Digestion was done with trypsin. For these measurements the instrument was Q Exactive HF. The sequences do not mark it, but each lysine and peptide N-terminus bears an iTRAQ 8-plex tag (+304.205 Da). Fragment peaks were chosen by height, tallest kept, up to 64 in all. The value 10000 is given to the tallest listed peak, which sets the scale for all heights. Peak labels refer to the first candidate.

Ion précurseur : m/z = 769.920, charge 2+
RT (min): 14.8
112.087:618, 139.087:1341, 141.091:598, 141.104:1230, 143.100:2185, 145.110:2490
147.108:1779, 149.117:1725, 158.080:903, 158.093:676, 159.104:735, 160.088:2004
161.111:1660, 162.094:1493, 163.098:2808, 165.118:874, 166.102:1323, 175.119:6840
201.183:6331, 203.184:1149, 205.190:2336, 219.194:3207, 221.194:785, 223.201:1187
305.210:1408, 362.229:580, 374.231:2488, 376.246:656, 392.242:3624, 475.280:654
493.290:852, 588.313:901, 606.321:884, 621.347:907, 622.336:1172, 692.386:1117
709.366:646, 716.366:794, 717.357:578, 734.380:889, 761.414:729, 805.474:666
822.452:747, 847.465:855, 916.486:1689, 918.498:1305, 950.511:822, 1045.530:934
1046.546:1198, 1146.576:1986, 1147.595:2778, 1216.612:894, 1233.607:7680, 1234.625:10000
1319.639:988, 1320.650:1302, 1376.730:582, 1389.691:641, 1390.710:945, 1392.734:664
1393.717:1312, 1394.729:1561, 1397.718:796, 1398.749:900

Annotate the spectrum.
y1 +R 175.119
y6 606.321
y7 +Q 734.380
y8 +L 847.465
y9 +A 918.498
y10 +Q 1046.546
y11 +T 1147.595
b1 +S 392.242
b2 +T 493.290
b3 +Q 621.347
b4 +A 692.386
b5 +L 805.474
y1-NH3 158.093
y6-H2O 588.313
y7-H2O 716.366
y7-NH3 717.357
b2-H2O 475.280
prec-NH3^2+ 761.414
imm(R-NH3) 112.087
cleaved tag 305.210

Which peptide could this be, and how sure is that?
STQALQSGSLSR (90%)
Probably co-isolated: STESLQANVQR/2 at m/z 768.92, with b3 622.336, b4 709.366, b5 822.452, b6 950.511